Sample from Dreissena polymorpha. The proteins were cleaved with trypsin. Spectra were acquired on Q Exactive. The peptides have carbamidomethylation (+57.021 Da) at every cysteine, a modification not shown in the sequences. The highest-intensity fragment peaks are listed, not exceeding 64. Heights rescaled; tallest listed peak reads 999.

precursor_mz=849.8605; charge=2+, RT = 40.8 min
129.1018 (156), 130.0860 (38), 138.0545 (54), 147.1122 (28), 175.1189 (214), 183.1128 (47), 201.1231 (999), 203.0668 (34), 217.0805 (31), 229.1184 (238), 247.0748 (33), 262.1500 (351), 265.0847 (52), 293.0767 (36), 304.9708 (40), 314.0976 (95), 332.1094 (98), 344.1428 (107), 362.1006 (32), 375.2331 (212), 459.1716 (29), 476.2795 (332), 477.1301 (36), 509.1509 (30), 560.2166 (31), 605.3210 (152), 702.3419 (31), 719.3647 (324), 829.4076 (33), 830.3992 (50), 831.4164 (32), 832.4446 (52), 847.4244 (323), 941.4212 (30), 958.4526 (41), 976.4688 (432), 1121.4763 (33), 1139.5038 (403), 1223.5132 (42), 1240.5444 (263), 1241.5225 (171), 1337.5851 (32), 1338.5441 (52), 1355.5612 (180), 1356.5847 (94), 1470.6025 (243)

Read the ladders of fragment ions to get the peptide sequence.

Charge 2+ and m/z 849.8605 put the neutral mass of the precursor at 1697.706 Da.

Take water plus a proton (19.018) as the start and read the y series from the C-terminus:
y1 175.1189: +156.1011 = R
y2 262.1500: +87.0311 = S
y3 375.2331: +113.0831 = L/I
y4 476.2795: +101.0464 = T
y5 605.3210: +129.0415 = E
y6 719.3647: +114.0437 = N
y7 847.4244: +128.0597 = Q
y8 976.4688: +129.0444 = E
y9 1139.5038: +163.0350 = M(+31.99)
y10 1240.5444: +101.0406 = T
y11 1355.5612: +115.0168 = D
y12 1470.6025: +115.0413 = D
From the last y ion to the intact peptide (MH+): 228.11 = tentatively D + L/I, or E + V, or M + P, order unknown

The b ladder begins at 1.007 (a proton) and is read from the N-terminus:
b2 229.1184: +228.1111 = tentatively D + L/I, or E + V, or M + P, order unknown
b3 344.1428: +115.0244 = D
b4 459.1716: +115.0288 = D
b5 560.2166: +101.0450 = T

Partial sequence: {228.1111}DDTM(+31.99)EQNETLSR. Mass does not tell L from I, so L stands for either.

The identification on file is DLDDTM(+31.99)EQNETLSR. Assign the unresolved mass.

DL weighs 228.111, for the gap of 228.1111.
The whole peptide comes to 1697.705 Da, against 1697.706 measured.

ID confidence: 90%
Annotation: y1 = 175.1189 | a2 = 201.1231 | internal DT = 217.0805 | b2 = 229.1184 | internal TM(+31.99)-H2O = 247.0748 | y2 = 262.1500 | internal TM(+31.99) = 265.0847 | internal M(+31.99)E = 293.0767 | internal DDT-H2O = 314.0976 | internal DDT = 332.1094 | b3 = 344.1428 | y3 = 375.2331 | b4 = 459.1716 | y4 = 476.2795 | internal DTM(+31.99)E = 509.1509 | b5 = 560.2166 | y5 = 605.3210 | y6-NH3 = 702.3419 | y6 = 719.3647 | y7-H2O = 829.4076 | y7-NH3 = 830.3992 | y7 = 847.4244 | y8-H2O = 958.4526 | y8 = 976.4688 | y9-H2O = 1121.4763 | y9 = 1139.5038 | y10-NH3 = 1223.5132 | y10 = 1240.5444 | y11-NH3 = 1338.5441 | y11 = 1355.5612 | y12 = 1470.6025